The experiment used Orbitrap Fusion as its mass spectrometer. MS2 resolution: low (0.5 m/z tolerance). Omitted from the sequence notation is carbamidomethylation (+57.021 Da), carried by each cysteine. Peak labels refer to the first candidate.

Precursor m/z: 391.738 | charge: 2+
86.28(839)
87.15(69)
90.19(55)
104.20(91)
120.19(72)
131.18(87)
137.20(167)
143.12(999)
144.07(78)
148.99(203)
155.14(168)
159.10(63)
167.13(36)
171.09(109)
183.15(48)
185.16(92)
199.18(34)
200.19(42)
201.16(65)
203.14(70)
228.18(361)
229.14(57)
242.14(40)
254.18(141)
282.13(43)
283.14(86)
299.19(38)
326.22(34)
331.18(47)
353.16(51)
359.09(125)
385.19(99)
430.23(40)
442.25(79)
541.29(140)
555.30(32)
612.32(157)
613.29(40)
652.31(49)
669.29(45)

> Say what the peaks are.
155.14 (y1 +K[Label:13C(6)15N(2)]), 254.18 (y2 +V), 385.19 (y3 +M), 555.30 (y5 +GI), 612.32 (y6 +G), 171.09 (b2 +GL), 228.18 (b3 +G), 137.20 (y1-18), 143.12 (a2), 200.19 (a3), 86.28 (imm L/I), 104.20 (imm M), 613.29 (y6 isotope)

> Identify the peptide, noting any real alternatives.
GLGGIMVK[Label:13C(6)15N(2)], confident

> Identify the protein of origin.
Metastasis-associated protein MTA2 (MTA2, O94776), residues 552 to 559.

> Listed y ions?
y1, y2, y3, y5 and y6.

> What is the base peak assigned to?
m/z 143.12 represents a2, namely the first 2 residues (GL), charge 1+, minus CO.

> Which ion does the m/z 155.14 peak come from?
The signal at m/z 155.14 is annotated y1: the last residue (K), charge 1+.